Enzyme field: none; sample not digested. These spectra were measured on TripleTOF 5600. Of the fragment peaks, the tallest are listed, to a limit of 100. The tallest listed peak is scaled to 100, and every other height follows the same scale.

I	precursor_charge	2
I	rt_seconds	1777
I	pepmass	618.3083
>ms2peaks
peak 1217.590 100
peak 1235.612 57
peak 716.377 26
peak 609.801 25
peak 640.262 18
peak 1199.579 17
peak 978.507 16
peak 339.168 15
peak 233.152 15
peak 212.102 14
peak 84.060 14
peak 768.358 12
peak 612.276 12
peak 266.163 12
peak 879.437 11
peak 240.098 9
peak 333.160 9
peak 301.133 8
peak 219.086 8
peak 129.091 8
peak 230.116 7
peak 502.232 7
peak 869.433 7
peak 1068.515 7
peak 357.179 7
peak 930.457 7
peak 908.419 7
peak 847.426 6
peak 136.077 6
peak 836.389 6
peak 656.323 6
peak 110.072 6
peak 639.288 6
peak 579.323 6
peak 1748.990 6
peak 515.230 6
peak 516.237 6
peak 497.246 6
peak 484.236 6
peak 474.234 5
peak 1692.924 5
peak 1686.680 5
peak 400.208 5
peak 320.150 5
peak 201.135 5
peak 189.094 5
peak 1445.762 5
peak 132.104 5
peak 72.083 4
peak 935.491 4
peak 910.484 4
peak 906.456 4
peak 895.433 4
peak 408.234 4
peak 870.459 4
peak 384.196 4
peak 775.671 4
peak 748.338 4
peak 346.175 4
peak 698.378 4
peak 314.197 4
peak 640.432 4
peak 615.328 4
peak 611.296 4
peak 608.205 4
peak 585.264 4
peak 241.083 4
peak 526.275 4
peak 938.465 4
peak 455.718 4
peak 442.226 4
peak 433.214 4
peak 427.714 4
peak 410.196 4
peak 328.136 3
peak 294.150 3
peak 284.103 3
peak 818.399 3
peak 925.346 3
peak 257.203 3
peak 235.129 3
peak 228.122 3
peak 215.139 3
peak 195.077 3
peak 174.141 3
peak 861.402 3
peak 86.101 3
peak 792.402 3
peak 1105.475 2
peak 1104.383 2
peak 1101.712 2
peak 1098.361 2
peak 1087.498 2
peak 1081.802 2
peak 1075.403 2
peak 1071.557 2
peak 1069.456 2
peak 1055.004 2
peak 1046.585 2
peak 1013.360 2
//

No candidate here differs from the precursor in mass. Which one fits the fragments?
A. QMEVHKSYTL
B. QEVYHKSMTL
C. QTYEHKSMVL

B, QEVYHKSMTL. The number of matched b and y ions is 3 for A, 8 for B and 2 for C.

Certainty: 99%
What each peak is:
imm(V): 72.083
imm(H): 110.072
y1+: 132.104
imm(Y): 136.077
y2-H2O+: 215.139
a2+: 230.116
y2+: 233.152
b2-H2O+: 240.098
b2-NH3+: 241.083
b5-H2O++: 320.150
b3-H2O+: 339.168
y3-H2O+: 346.175
b3+: 357.179
b6-H2O++: 384.196
b7-H2O++: 427.714
y4-H2O+: 433.214
int. HKSM: 484.236
b8++: 502.232
y5+: 579.323
prec-NH3++: 609.801
b5-H2O+: 639.288
b5-NH3+: 640.262
y6-H2O+: 698.378
y6+: 716.377
b6-NH3+: 768.358
y7+: 879.437
y8+: 978.507
b9-NH3+: 1087.498
prec+: 1235.612